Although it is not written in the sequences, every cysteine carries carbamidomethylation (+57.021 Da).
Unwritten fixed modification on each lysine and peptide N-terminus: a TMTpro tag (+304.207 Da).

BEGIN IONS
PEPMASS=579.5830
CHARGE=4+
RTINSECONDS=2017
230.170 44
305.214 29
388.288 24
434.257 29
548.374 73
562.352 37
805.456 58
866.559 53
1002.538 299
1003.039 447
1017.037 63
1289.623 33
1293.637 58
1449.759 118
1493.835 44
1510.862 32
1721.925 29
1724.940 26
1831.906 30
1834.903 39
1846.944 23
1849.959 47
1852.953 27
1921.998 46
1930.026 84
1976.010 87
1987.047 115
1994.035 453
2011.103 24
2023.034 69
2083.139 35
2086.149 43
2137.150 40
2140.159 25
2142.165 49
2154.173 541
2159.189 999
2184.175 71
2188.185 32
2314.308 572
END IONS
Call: EKPYNGGRPCPK
Reliability: highly likely, 90%
Next best: none in contention
Modifications: only the fixed ones; Theoretical neutral mass: 2314.3038 Da; Mass error: -0.4 ppm; Explained intensity: 9%; Cleavages seen: 4 of 11; Protein: Thrombospondin type-1 domain-containing protein 7A (Thsd7a, F1MA97); Residues: 1053-1064; Observed mass: 2314.303 Da; Order not shown by the fragments: P3-R8, P9-C10, P11-K12
Peak labels: 548.374 = y2+; 805.456 = y4+; 1449.759 = y10+; 434.257 = b1+; 866.559 = b2+; 1510.862 = b8+; 1493.835 = b8-NH3+; 305.214 = tag ion

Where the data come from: Sampled organism(s): Rattus norvegicus. The peptides come from proteins digested with trypsin. Data were collected on Q Exactive HF.